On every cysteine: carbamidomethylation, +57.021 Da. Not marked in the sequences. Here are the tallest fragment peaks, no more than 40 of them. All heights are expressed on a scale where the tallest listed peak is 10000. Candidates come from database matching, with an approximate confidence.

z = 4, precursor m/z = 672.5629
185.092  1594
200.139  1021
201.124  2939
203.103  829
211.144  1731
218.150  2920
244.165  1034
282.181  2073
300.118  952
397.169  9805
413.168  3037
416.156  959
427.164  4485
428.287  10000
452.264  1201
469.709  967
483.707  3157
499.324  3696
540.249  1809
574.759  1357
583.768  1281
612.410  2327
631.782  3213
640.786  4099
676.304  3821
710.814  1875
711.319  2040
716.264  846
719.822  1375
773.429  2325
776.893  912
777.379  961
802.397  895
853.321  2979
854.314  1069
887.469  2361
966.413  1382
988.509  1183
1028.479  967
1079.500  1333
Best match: YDHANDHIISNASCTTN[+0.9840]CLAPLAK
Reliability: very strong, 98%
Modifications: deamidation on N17
Calculated mass: 2686.2116 Da
Bonds covered: 15 of 23
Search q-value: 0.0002
Precursor neutral mass: 2686.222 Da
Marked peaks: 185.092 (internal TT-H2O), 200.139 (y2-H2O), 201.124 (y2-NH3), 203.103 (internal TT), 211.144 (internal PL), 218.150 (y2), 282.181 (internal LAP), 416.156 (b3), 427.164 (b7^2+), 428.287 (y4), 483.707 (b8^2+), 499.324 (y5), 540.249 (b9^2+), 574.759 (b10-H2O^2+), 583.768 (b10^2+), 612.410 (y6), 631.782 (b11-H2O^2+), 640.786 (b11^2+), 676.304 (b12^2+), 710.814 (b13-H2O^2+), 711.319 (b13-H2O^2+ isotope), 716.264 (b6), 719.822 (b13^2+), 853.321 (b7), 887.469 (y8), 966.413 (b8), 988.509 (y9), 1079.500 (b9)

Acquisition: The study's record names Caenorhabditis elegans and Homo sapiens. The proteins were cleaved with trypsin. Spectra were acquired by HCD fragmentation; the instrument was Q Exactive HF.